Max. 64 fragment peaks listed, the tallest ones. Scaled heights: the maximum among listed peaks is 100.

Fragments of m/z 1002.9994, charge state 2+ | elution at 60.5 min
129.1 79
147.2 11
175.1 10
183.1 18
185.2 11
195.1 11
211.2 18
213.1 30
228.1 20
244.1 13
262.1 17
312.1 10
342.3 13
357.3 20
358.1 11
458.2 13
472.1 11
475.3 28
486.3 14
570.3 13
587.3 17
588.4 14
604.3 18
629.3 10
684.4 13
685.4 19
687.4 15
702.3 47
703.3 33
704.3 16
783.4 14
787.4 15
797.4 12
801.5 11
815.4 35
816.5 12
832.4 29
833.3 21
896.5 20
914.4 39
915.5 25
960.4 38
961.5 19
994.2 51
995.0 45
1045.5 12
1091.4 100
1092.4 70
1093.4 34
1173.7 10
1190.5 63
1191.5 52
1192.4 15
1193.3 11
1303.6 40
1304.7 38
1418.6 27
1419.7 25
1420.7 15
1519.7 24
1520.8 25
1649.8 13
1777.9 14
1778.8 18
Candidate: KVEETDLVMQEVENVSR
Match probability: 0.99
Calculated monoisotopic mass: 2003.9834 Da | Share of listed intensity explained: 73% | Observed mass: 2003.984 Da | Order not shown by the fragments: K1-V2, N14-V15
Ion assignments: {"y1": 175.1, "b2-NH3": 211.2, "b2": 228.1, "y2-H2O": 244.1, "y2": 262.1, "b3": 357.3, "a4 or y4-NH3": 458.2, "y4": 475.3, "b4": 486.3, "b5-NH3": 570.3, "b5": 587.3, "y5": 604.3, "b6-H2O": 684.4, "y6-H2O or b6-NH3": 685.4, "b6": 702.3, "y6": 703.3, "y6 iso1": 704.3, "a7": 787.4, "b7-H2O": 797.4, "b7": 815.4, "b7 iso1": 816.5, "y7": 832.4, "b8-H2O": 896.5, "b8": 914.4, "b8 iso1": 915.5, "y8": 960.4, "y8 iso1": 961.5, "precursor-H2O^2": 994.2, "b9": 1045.5, "y9": 1091.4, "y9 iso1": 1092.4, "b10": 1173.7, "y10": 1190.5, "y10 iso1": 1191.5, "y11": 1303.6, "y11 iso1": 1304.7, "y12": 1418.6, "y12 iso1": 1419.7, "y13": 1519.7, "y13 iso1": 1520.8, "y15": 1777.9, "y15 iso1": 1778.8}

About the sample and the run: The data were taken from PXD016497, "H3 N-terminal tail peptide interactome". Taxonomy: Xenopus laevis. Sample conditions: material: egg extract; extract: biotinylated H3.3 N-terminal tail peptide pull-down, streptavidin beads. Proteins were digested with trypsin. Tandem mass spectra were obtained on Orbitrap Fusion by means of HCD fragmentation. Low-resolution MS/MS; allow 0.5 m/z on fragment masses.